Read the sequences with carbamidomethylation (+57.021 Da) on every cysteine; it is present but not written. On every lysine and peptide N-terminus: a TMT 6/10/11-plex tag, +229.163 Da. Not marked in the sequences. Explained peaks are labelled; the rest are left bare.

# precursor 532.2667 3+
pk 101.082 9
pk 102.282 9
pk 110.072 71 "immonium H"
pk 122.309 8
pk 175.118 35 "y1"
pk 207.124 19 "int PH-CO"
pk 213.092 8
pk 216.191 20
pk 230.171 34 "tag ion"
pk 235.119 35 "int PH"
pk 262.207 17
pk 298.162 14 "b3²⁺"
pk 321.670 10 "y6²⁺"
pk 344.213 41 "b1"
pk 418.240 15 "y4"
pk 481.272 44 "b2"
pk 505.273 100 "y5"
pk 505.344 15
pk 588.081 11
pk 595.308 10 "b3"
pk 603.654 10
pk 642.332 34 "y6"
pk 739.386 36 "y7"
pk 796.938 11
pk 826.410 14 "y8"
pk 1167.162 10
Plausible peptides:
1) NHNSSSPHSGVSR (confidence 99%)
Formula: C61[13C]4H104N23[15N]O23
Calculated mass: 1593.7811 Da
Precursor error: -1.8 ppm
Share of listed intensity explained: 80%
Cleavages seen: 9 of 12
Taxon: Homo sapiens
Order not shown by the fragments: G10-S12

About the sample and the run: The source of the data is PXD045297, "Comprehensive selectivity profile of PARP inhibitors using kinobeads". Sample species: Homo sapiens. Sample conditions: material: lysate mix of HEK293, K-562, HepG2 cells and placenta; method: kinobeads pull-down, TMT labelled. Digestion of the proteins employed trypsin.